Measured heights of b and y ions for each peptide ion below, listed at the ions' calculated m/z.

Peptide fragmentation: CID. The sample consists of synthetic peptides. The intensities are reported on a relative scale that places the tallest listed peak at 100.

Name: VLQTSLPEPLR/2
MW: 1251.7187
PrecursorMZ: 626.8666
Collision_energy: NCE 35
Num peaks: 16
213.160 3 b2
341.218 5 b3
385.256 10 y3
442.266 5 b4
514.298 5 y4
520.790 23 y9++
529.298 11 b5
577.332 2 y10++
611.351 100 y5
642.382 28 b6
724.435 28 y6
811.467 13 y7
868.477 4 b8
912.515 17 y8
1040.573 6 y9
1078.614 2 b10

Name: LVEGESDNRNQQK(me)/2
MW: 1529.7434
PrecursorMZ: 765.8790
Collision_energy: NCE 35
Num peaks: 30
289.187 6 y2
342.202 4 b3
399.224 5 b4
401.220 23 y6++
417.246 3 y3
500.738 6 b9++
502.249 27 y8++
528.266 5 b5
531.289 12 y4
557.760 2 b10++
566.771 5 y9++
595.281 100 y10++
615.298 2 b6
621.789 2 b11++
659.803 63 y11++
685.818 2 b12++
687.390 6 y5
709.337 18 y12++
730.325 25 b7
801.433 99 y6
844.368 3 b8
916.460 9 y7
1000.469 10 b9
1003.492 30 y8
1114.512 10 b10
1132.534 2 y9
1189.556 7 y10
1242.571 12 b11
1318.598 16 y11
1370.630 22 b12

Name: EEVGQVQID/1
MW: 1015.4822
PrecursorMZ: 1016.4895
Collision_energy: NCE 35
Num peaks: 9
358.161 3 b3
474.256 1 y4
543.241 6 b5
642.309 24 b6
659.336 8 y6
758.404 18 y7
770.368 36 b7
883.452 100 b8
887.447 3 y8

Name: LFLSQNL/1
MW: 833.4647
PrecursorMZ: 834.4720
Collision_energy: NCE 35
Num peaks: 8
246.145 4 y2
261.160 11 b2
374.244 35 b3
461.235 51 y4
574.320 60 y5
589.334 68 b5
703.377 100 b6
721.388 13 y6

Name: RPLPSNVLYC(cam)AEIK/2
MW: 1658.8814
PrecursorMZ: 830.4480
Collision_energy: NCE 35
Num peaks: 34
254.161 3 b2
260.197 19 y2
367.245 7 b3
382.724 2 b7++
389.239 4 y3
439.266 6 b8++
460.277 9 y4
464.298 2 b4
498.265 1 y8++
520.798 7 b9++
551.330 2 b5
555.287 8 y9++
600.813 9 b10++
620.307 22 y5
636.332 17 b11++
647.329 3 y11++
665.373 5 b6
700.853 33 b12++
703.871 2 y12++
757.395 10 b13++
764.441 21 b7
783.371 16 y6
877.525 51 b8
896.455 10 y7
995.523 4 y8
1040.589 57 b9
1109.566 8 y9
1200.619 18 b10
1271.656 19 b11
1293.651 8 y11
1400.699 100 b12
1406.735 2 y12
1503.788 8 y13
1513.783 31 b13

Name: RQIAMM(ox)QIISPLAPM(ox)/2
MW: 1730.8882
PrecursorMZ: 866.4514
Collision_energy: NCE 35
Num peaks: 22
263.106 30 y2
334.143 9 y3
469.288 1 b4
544.280 26 y5
594.815 2 b10++
631.312 32 y6
643.341 3 b11++
699.883 6 b12++
735.402 21 b13++
744.396 7 y7
747.364 4 b6
783.928 5 b14++
857.480 5 y8
875.423 4 b7
985.539 2 y9
988.507 13 b8
1101.591 60 b9
1188.623 49 b10
1334.652 2 y12
1398.760 15 b12
1469.797 100 b13
1566.849 1 b14

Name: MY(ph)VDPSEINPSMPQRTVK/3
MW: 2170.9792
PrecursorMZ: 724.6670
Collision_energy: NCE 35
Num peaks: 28
347.229 19 y3
364.724 2 y6++
375.077 34 b2
430.245 1 y7++
474.146 15 b3
503.330 2 y4
522.287 17 y9++
579.308 8 y10++
589.173 32 b4
631.389 9 y5
635.850 14 y11++
686.226 6 b5
700.372 6 y12++
728.441 7 y6
743.888 7 y13++
773.258 2 b6
792.414 100 y14++
849.928 31 y15++
859.482 3 y7
899.462 86 y16++
902.300 11 b7
946.514 3 y8
1013.444 1 b17++
1015.384 6 b8
1020.977 12 y17++
1043.567 12 y9
1129.427 5 b9
1157.609 3 y10

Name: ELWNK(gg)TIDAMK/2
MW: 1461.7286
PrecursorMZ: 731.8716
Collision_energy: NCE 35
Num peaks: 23
243.134 3 b2
278.153 7 y2
349.190 23 y3
429.213 3 b3
460.747 2 y7++
464.217 37 y4
517.769 17 y8++
543.256 9 b4
577.301 20 y5
593.299 8 b9++
610.808 100 y9++
658.819 3 b10++
667.350 8 y10++
678.349 59 y6
785.394 7 b5
886.442 3 b6
920.487 25 y7
999.526 7 b7
1034.530 30 y8
1114.553 9 b8
1185.590 4 b9
1220.609 8 y9
1316.630 9 b10

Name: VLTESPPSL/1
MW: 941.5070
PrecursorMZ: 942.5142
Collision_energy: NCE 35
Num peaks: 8
316.187 6 y3
413.239 100 y4
500.271 19 y5
530.282 1 b5
627.335 5 b6
629.314 1 y6
730.362 7 y7
811.420 8 b8